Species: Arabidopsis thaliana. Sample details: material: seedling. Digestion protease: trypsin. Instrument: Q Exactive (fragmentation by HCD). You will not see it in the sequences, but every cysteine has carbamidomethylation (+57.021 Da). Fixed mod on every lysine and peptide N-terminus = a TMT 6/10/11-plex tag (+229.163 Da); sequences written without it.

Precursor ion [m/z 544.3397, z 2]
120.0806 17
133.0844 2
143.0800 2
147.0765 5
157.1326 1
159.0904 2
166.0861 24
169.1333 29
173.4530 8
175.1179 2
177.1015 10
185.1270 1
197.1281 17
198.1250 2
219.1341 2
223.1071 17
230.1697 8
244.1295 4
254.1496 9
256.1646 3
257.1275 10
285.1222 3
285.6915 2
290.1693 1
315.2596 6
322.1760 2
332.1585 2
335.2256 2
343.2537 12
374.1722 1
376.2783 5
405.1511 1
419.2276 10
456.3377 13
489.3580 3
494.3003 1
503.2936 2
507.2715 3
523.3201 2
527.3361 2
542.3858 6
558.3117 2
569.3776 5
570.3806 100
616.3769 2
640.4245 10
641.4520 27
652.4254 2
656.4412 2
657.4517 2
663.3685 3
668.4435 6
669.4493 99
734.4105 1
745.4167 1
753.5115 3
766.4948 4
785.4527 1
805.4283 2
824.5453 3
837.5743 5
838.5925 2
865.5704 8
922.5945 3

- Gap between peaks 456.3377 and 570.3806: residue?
  For a gap of 114.0429, the match is asparagine (N), with residue mass 114.0429.

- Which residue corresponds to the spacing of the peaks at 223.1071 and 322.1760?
  Gap: 99.0689 | Match: valine (V) | Residue mass: 99.0684

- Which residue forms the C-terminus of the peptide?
  Phenylalanine, symbol F.

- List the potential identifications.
  ILNVPVGF
Probability: 99%

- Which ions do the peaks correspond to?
  y1 at 166.0861, y2 at 223.1071, y3 at 322.1760, y4 at 419.2276, y7 at 745.4167, b1 at 343.2537, b2 at 456.3377, b3 at 570.3806, b4 at 669.4493, b5 at 766.4948, b6 at 865.5704, b7 at 922.5945, b4-NH3 at 652.4254, a1 at 315.2596, a3 at 542.3858, a4 at 641.4520, a6 at 837.5743, VP-CO internal at 169.1333, VP internal at 197.1281, PVG internal at 254.1496, immonium F at 120.0806, whole tag at 230.1697

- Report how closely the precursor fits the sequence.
  The mass error is +0.8 ppm, as the calculated m/z is 544.3393.

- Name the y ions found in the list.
  y1, y2, y3, y4 and y7.

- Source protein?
  GMP synthase [glutamine-hydrolyzing] (At1g63660, Q9CAD1), residues 398 to 405 (shared; other genes: 3).

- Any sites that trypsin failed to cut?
  No site was missed.